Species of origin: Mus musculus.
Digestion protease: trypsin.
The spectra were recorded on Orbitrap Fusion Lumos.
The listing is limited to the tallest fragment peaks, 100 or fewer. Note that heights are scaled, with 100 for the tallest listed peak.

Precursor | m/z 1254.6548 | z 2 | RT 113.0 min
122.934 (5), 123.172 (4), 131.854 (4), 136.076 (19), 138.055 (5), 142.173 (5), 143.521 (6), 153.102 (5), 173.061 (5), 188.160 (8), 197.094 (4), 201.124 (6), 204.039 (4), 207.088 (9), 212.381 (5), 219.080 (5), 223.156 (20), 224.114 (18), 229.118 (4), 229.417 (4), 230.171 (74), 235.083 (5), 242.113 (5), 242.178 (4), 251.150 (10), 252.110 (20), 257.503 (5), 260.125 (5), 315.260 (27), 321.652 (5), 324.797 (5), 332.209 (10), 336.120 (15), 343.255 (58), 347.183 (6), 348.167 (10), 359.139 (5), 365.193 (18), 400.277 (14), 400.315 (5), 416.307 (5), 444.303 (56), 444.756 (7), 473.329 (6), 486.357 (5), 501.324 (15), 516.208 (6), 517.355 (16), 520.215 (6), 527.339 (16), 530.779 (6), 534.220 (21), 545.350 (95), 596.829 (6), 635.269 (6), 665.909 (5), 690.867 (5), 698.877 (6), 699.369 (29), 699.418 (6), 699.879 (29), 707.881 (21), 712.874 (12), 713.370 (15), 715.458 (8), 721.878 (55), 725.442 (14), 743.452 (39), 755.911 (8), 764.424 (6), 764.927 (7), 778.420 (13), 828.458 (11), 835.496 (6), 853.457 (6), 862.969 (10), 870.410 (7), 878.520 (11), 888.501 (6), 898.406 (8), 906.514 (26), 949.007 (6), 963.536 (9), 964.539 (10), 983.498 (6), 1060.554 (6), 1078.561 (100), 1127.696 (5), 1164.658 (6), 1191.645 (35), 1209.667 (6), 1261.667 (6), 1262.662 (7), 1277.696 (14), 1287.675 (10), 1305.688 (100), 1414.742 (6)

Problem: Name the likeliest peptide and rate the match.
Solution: (tmt)-LTTPTYGDLNHLVSATMSGVTT (98%)

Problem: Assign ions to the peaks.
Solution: [(1078.561, "b8"), (1305.688, "b10"), (545.350, "b3"), (230.171, "cleaved tag"), (343.255, "b1"), (444.303, "b2"), (721.878, "b11^2"), (743.452, "b5"), (1191.645, "b9"), (315.260, "a1"), (906.514, "b6"), (534.220, "internal PTYGD"), (223.156, "internal HL-CO"), (252.110, "internal NH"), (136.076, "imm. Y"), (365.193, "internal LNH"), (224.114, "internal NH-CO"), (527.339, "b3-H2O"), (517.355, "a3"), (336.120, "internal YGD"), (713.370, "b11-NH3^2"), (725.442, "b5-H2O"), (1277.696, "a10"), (778.420, "b12^2"), (712.874, "b11-H2O^2"), (878.520, "a6"), (964.539, "b7 M+1"), (251.150, "internal HL"), (1287.675, "b10-H2O"), (963.536, "b7"), (715.458, "a5"), (888.501, "b6-H2O"), (1060.554, "b8-H2O"), (201.124, "internal VT"), (949.007, "b16-NH3^2"), (242.113, "internal SAT-H2O"), (260.125, "internal SAT"), (219.080, "internal MS"), (416.307, "a2"), (229.118, "internal DL")]

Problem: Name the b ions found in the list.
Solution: b1, b2, b3, b5, b6, b7, b8, b9, b10, b11 and b12.

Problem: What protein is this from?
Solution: Tubulin beta-4A chain (Tubb4a, Q9D6F9), residues 217 to 238; the same sequence is also encoded elsewhere (other genes: 5).

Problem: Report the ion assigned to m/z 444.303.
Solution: m/z 444.303 represents b2, namely the first 2 residues (LT), charge 1+.